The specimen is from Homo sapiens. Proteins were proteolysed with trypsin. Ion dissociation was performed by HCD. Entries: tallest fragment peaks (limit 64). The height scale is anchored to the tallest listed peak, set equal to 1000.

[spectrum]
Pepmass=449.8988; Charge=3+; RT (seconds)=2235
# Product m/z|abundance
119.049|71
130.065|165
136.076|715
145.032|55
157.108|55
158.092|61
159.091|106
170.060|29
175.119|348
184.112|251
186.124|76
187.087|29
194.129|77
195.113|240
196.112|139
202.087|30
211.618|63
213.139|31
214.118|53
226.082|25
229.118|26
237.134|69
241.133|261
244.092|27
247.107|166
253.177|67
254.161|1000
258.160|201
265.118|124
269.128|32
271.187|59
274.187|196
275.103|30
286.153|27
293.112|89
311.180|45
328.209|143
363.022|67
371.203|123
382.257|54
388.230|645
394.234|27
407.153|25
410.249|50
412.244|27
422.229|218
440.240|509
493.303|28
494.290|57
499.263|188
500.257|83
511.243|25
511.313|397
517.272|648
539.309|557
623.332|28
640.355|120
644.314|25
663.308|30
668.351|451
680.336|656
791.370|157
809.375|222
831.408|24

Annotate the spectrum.
175.12 y1 +R, 274.19 y2 +V, 388.23 y3 +N, 517.27 y4 +E, 680.34 y5 +Y, 809.38 y6 +E, 254.16 b2 +RP, 440.24 b3 +W, 539.31 b4 +V, 668.35 b5 +E, 831.41 b6 +Y, 157.11 y1-H2O, 158.09 y1-NH3, 371.20 y3-NH3, 499.26 y4-H2O, 663.31 y5-NH3, 791.37 y6-H2O, 237.13 b2-NH3, 422.23 b3-H2O, 211.62 b3-H2O^2+, 412.24 a3, 511.31 a4, 640.36 a5, 186.12 int NV-CO, 214.12 int NV, 226.08 int EN-H2O, 229.12 int VE, 244.09 int EN, 258.16 int WV-CO, 265.12 int EY-CO, 275.10 int EY-H2O, 286.15 int WV, 293.11 int EY, 407.15 int YEN, 136.08 immonium Y, 159.09 immonium W

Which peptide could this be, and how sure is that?
RPWVEYENVR, very high, 99%

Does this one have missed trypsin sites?
The peptide contains none.

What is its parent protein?
Structural maintenance of chromosomes protein 5 (SMC5, Q8IY18), residues 270 to 279.

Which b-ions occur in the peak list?
b2, b3, b4, b5 and b6.